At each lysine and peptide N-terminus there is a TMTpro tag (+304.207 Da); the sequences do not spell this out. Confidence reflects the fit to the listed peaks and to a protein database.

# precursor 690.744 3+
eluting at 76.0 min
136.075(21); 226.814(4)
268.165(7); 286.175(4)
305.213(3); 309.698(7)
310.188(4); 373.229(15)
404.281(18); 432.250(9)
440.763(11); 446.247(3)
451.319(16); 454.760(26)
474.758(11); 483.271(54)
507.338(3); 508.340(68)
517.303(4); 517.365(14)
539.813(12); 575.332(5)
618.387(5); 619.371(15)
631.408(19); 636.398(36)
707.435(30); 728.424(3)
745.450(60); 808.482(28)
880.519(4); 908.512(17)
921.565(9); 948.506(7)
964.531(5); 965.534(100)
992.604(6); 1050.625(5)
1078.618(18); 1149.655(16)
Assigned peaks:
  965.534 b6
  508.340 y2
  745.450 b4
  636.398 y3
  707.435 y4
  808.482 y5
  136.075 immonium Y
  631.408 b3
  404.281 b1
  1078.618 b7
  908.512 b5
  1149.655 b8
  451.319 y1
  619.371 y3-NH3
  517.365 b2
  921.565 y6
  268.165 int. ALT-H2O
  948.506 b6-NH3
  992.604 y7
  618.387 y3-H2O
  1050.625 a7
  880.519 a5
  286.175 int. ALT
  310.188 y3-NH3++
  305.213 tag ion
  728.424 b4-NH3
Top candidate: VLNNYGIALTAQGK
Confidence: 0.99
Modifications: only the fixed ones
Calculated mass: 2069.2130 Da
Bond coverage: 13 of 13
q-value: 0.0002
From protein: Adventurous gliding motility protein T (aglT, Q6MPL6)
Position in protein: 197-210

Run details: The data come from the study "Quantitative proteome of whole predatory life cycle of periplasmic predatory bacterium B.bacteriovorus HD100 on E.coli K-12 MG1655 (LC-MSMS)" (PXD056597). The sample was prepared from Bdellovibrio bacteriovorus HD100. Experimental condition: strain: HD100 and K-12 MG1655; material: cell pellet; genotype: wild type; medium: Ca/HEPES buffer. The digesting enzyme was trypsin. MS/MS acquired on Orbitrap Fusion Lumos.